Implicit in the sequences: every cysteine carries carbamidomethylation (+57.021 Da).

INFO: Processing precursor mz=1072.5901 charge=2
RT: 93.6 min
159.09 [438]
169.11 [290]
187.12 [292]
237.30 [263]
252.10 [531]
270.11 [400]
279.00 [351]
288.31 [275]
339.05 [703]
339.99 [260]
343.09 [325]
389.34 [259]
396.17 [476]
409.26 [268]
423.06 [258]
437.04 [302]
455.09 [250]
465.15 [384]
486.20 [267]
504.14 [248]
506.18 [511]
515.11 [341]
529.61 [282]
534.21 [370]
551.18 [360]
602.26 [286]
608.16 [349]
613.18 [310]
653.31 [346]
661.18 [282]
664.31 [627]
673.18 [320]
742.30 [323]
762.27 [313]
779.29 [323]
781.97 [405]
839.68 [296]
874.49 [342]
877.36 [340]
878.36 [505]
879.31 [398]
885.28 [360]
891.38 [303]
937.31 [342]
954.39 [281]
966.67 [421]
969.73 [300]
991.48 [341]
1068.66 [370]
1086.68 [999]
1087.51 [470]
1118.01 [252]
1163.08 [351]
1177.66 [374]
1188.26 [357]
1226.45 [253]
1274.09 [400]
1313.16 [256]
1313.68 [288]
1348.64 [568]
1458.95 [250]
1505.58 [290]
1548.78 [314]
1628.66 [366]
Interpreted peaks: 839.68 y7 | 954.39 y8 +D | 1348.64 y12 | 1548.78 y14 +SI | 169.11 b2 +(-17.03)-QG | 339.05 b4 +GL | 396.17 b5 +G | 465.15 b6-H2O | 779.29 b9-NH3 | 455.09 a6
Peptide candidates: {"(-17.03)-QGGLGSISIPLLADLNHQISK": "probable"}
Mass error: +0.9 ppm; Bond coverage: 7 of 20; Precursor neutral mass: 2143.166 Da; Order not shown by the fragments: Q1-G2, G3-L4, S6-I7, S8-I9, P10-A13, L15-K21

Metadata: Digestion enzyme: trypsin. Ion dissociation was performed by HCD. The fragment scans are low resolution (about ±0.5 m/z).